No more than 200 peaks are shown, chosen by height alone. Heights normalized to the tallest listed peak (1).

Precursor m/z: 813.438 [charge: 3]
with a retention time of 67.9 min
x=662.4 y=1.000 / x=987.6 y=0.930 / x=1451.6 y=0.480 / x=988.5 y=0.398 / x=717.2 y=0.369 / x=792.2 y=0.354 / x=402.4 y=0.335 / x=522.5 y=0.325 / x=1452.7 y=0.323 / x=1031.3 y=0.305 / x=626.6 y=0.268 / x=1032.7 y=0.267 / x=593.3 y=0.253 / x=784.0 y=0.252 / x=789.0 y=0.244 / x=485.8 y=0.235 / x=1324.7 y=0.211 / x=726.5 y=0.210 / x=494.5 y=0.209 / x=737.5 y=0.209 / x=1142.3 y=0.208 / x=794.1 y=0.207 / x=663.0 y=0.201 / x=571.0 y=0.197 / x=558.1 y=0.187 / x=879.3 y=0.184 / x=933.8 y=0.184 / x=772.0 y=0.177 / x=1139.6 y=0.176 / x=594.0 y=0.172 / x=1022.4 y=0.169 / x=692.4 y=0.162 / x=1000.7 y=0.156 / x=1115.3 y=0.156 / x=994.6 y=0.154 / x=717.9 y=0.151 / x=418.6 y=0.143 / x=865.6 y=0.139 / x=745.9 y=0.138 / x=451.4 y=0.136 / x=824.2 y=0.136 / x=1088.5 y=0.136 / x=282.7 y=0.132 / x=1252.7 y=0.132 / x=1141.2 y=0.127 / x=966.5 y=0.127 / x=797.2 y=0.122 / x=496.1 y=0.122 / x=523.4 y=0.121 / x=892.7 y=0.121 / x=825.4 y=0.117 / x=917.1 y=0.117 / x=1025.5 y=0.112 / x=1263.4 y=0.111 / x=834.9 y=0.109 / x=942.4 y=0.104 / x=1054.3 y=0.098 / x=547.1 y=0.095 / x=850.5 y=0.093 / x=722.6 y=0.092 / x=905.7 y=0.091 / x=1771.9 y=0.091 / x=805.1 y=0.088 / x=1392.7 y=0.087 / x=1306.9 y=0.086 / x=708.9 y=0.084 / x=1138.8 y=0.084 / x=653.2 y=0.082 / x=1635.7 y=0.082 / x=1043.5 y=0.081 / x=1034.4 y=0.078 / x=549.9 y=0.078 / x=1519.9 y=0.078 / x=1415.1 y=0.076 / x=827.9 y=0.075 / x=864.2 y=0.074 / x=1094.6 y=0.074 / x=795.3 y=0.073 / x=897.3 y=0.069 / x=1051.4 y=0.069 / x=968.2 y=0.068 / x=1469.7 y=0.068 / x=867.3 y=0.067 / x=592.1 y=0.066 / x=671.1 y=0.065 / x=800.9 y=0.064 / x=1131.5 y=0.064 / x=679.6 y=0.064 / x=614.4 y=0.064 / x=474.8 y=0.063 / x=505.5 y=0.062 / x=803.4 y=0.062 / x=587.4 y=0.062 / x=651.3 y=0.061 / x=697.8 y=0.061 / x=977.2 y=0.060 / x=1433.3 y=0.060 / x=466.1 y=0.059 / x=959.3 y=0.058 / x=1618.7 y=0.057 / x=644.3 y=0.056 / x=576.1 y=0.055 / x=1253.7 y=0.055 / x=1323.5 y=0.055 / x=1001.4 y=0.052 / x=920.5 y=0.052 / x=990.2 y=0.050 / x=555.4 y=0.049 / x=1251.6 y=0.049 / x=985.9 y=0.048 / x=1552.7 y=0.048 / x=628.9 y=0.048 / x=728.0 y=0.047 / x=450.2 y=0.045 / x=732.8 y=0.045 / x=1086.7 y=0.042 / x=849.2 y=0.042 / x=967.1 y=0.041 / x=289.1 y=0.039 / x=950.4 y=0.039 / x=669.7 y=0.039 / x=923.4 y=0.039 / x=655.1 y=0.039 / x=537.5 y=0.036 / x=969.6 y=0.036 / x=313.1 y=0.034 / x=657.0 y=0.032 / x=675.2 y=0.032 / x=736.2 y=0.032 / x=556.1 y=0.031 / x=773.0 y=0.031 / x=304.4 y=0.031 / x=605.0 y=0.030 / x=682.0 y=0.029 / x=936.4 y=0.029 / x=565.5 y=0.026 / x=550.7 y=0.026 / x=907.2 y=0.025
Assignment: [TMTpro]-LSSSADTN[Deamidated]GNAQPSPLAAK[TMTpro] 85%; else [TMTpro]-LSSSADTNGN[Deamidated]AQPSPLAAK[TMTpro] 10%
The fragments leave the site open.
Mods: a TMTpro tag on the N-terminus, deamidation on N8 and a TMTpro tag on K19
Molecular formula: C91[13C]14H174N24[15N]4O37
Calculated mass: 2437.2946 Da
Share of listed intensity explained: 36%
Bonds covered: 9 of 18
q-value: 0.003
Protein match: Sorbin and SH3 domain-containing protein 1 (Sorbs1, Q62417)
Protein positions: 83-101
Order not shown by the fragments: L1-D6, N8-N10, P13-S14, P15-L16
Interpreted peaks for the first candidate:
451.4 y1
522.5 y2
593.3 y3
803.4 y5
402.4 y5(2+)
987.6 y7
494.5 y7(2+)
594.0 y9(2+)
865.6 b6
966.5 b7
1252.7 b10
1323.5 b11
662.4 b11(2+)
1451.6 b12
726.5 b12(2+)
1635.7 b14
994.6 b18(2+)
969.6 y7-H2O
653.2 b11-H2O(2+)
717.2 b12-H2O(2+)
523.4 y2 13C
988.5 y7 13C
1253.7 b10 13C
1452.7 b12 13C

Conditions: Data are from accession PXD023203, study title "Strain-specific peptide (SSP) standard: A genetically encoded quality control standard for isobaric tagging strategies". Species sampled: Mus musculus. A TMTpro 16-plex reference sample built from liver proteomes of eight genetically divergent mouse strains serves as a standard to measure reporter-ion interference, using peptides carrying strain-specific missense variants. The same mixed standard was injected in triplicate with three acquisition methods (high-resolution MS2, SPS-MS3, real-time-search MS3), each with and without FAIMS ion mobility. Conditions of this sample: material: liver; mixed channels: liver from 8 mouse strains (129S1/SvImJ, A/J, C57BL/6J, CAST/EiJ, NOD/ShiLtJ, NZO/HlLtJ, PWK/PhJ, WSB/EiJ). Protease: trypsin. The instrument was Orbitrap Eclipse, and the fragmentation method was CID. Expect fragment mass errors of up to 0.5 m/z.